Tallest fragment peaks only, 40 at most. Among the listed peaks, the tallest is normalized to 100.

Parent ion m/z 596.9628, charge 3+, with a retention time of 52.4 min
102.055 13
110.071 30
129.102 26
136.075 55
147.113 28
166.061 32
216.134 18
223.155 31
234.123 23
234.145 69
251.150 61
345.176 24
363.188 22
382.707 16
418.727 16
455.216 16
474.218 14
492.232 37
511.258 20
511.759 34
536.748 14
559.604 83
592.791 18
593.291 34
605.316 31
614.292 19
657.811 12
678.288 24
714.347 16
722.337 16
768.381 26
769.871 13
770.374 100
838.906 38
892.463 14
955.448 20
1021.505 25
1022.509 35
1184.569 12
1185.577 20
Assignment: LHLRDEAGEYLEESK
Certainty: 0.99
Elemental formula: C77H121N21O28; Mass error: -1.4 ppm; Intensity explained: 52%; Cleavages seen: 9 of 14; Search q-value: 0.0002
Identified fragments: imm(E) at 102.055, imm(H) at 110.071, y1-H2O at 129.102, imm(Y) at 136.075, y1 at 147.113, y2-H2O at 216.134, a2 at 223.155, y2 at 234.145, b2 at 251.150, y3-H2O at 345.176, y3 at 363.188, b6^2 at 382.707, y4-H2O at 474.218, y4 at 492.232, b9^2 at 511.258, b10^2 at 592.791, y5 at 605.316, y6 at 768.381, y13^2 at 769.871, b8 at 892.463, b9 at 1021.505, b10 at 1184.569

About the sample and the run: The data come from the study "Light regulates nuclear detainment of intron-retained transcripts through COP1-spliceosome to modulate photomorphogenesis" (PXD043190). Origin (species): Arabidopsis thaliana. The study asks how light and the E3 ligase COP1 control intron retention and nuclear detainment of intron-retained transcripts through the spliceosome during Arabidopsis seedling photomorphogenesis. For this proteomics part, tagged dominant cop1-6 suppressor proteins (DCS1–DCS6) were immunoprecipitated from overexpression lines, and co-purified proteins were identified to define the DCS interactomes and their links to the spliceosome. The sample: genotype: DCS3 overexpression (HA tag); treatment: immunoprecipitation bait DCS3 (HA tag). The protein sample was treated with trypsin for digestion. MS instrument: Orbitrap Fusion | fragmentation: HCD.